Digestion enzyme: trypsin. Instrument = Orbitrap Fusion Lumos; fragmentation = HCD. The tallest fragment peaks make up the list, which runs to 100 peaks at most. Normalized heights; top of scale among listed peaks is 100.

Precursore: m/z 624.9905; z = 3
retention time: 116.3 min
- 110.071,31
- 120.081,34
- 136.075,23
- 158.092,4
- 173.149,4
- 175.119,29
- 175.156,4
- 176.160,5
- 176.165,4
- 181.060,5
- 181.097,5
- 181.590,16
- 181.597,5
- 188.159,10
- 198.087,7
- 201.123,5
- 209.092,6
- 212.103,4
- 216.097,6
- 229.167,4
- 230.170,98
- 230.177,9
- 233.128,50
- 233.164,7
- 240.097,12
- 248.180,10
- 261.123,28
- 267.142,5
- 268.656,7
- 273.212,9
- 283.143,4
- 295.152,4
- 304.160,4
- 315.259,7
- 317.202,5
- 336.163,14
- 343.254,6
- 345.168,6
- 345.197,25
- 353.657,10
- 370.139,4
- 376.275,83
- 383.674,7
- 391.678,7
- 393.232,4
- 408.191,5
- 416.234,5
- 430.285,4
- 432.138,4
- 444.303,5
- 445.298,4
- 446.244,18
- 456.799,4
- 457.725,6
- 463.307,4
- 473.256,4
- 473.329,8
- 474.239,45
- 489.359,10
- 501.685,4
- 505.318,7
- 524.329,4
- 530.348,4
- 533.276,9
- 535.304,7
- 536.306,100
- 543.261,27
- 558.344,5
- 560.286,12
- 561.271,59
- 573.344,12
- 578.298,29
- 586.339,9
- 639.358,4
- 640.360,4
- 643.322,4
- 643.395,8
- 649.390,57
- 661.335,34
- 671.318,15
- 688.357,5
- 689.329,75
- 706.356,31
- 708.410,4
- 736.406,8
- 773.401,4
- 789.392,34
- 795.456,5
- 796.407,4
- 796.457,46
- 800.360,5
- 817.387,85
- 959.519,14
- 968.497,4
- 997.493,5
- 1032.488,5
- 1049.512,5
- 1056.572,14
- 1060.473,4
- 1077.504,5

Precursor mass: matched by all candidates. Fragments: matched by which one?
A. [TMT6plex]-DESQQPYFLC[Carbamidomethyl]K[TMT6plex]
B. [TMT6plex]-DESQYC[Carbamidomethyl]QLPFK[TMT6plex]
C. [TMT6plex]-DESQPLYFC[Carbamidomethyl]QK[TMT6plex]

Candidate A, [TMT6plex]-DESQQPYFLC[Carbamidomethyl]K[TMT6plex].

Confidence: 0.99
Annotation:
120.08  Imm-F
136.08  Imm-Y
198.09  int(SQ-H2O)
216.10  int(SQ)
230.17  whole tag
233.13  int(PY-CO)
261.12  int(PY)
268.66  y_2²⁺
317.20  a_1
345.20  b_1
376.28  y_1
408.19  int(PYF)
446.24  a_2
474.24  b_2
533.28  a_3
536.31  y_2
543.26  b_3-H2O
561.27  b_3
649.39  y_3
661.34  a_4
671.32  b_4-H2O
689.33  b_4
789.39  a_5
796.46  y_4
800.36  b_5-NH3
817.39  b_5
959.52  y_5
1049.51  a_7
1056.57  y_6
1060.47  b_7-NH3
1077.50  b_7